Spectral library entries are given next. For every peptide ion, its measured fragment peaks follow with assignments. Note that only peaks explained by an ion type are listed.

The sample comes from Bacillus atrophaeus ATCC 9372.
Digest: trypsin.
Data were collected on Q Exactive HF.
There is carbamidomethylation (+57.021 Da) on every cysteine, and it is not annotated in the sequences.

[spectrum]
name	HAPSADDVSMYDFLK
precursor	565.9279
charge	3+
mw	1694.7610
mass/charge rel. int.   annotation
120.080     600         imm F
129.102     442         y1-H2O
130.086     89          y1-NH3
136.076     274         imm Y
147.112     268         y1
181.108     151         a2
187.107     112         int. VS
209.104     410         b2
219.081     109         int. SM
260.197     129         y2
279.099     131         int. YD
371.154     130         int. PSAD
407.267     104         y3
410.139     119         int. MYD
426.162     169         int. YDF
440.690     105         b9(2+)
464.225     179         b5
486.183     645         int. PSADD
522.290     94          y4
579.248     212         b6
685.354     452         y5
694.276     999         b7
793.351     103         b8
816.392     187         y6
886.402     98          y7-NH3
903.428     721         y7
Estimated confidence: 99%